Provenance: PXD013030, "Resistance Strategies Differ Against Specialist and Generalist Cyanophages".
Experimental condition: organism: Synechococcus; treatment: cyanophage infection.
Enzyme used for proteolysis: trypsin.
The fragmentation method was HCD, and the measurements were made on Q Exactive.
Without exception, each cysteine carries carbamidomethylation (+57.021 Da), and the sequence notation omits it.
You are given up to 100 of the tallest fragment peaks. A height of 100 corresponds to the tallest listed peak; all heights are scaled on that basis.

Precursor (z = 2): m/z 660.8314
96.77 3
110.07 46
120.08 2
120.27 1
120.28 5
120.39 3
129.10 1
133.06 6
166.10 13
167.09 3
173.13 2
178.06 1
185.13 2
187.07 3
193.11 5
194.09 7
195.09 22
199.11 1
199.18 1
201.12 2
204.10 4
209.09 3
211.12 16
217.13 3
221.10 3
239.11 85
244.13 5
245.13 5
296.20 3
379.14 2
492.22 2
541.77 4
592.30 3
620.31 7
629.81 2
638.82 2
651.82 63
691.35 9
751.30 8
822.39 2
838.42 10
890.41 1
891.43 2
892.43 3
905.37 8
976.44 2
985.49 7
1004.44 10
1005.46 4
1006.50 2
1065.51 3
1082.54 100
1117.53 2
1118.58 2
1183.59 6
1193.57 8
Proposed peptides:
1) HTPFFAGYRPQ: 0.99
Monoisotopic mass: 1319.6411 Da
Mass error: +5.4 ppm
Explained intensity: 72%
Bonds covered: 7 of 10
Precursor neutral mass: 1319.648 Da
Cleavage: one end was not made by the enzyme
Annotation: [(110.07, "imm. H"), (120.08, "imm. F"), (199.11, "int TP"), (211.12, "a2"), (217.13, "int PF-28"), (221.10, "b2-18"), (239.11, "b2"), (244.13, "y2"), (245.13, "int PF"), (541.77, "y9(2+)"), (592.30, "y10(2+)"), (620.31, "y5"), (651.82, "precursor-18(2+)"), (691.35, "y6"), (838.42, "y7"), (985.49, "y8"), (1065.51, "y9-17"), (1082.54, "y9"), (1183.59, "y10")]